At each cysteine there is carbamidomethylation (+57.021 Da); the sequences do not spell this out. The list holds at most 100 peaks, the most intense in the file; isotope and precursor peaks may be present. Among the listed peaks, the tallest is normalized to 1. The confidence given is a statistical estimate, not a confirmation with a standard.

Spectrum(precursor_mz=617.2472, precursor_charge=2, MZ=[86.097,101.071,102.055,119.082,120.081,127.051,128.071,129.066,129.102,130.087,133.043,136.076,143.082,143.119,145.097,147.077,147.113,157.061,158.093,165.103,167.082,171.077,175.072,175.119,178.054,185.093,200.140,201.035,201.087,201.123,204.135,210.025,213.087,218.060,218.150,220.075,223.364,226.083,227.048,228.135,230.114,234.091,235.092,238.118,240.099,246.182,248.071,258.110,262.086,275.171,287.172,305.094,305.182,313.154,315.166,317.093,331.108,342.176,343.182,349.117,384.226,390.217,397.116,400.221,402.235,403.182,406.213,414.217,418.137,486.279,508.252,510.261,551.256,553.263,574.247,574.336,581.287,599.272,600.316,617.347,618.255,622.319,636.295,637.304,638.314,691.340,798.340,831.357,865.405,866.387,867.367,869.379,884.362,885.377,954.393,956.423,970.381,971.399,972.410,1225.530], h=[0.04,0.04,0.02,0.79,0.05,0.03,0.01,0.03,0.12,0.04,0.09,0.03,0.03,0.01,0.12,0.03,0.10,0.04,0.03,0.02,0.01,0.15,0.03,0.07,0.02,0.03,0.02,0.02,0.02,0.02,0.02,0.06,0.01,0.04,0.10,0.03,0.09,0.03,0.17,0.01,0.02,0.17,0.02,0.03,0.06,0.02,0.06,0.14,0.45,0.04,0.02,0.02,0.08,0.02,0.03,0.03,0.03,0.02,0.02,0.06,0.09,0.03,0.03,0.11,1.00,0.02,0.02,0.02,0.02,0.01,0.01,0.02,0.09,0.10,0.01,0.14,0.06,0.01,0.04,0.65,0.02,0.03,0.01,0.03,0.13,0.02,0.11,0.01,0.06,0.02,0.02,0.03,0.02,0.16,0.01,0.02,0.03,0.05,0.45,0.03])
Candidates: not identified
Precursor neutral mass: 1232.480 Da

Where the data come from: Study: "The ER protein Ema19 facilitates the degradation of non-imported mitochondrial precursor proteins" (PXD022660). Species listed for the study: Chlamydomonas reinhardtii and Saccharomyces cerevisiae. Experimental condition: material: cell lysate; medium: full medium with 2% glucose; extract: GFP-Trap co-immunoprecipitation, on-bead tryptic digest. The peptides come from proteins digested with trypsin. For these measurements the instrument was Q Exactive HF. The peak lists were processed by MaxQuant, which moves fragments of known charge to their 1+ m/z.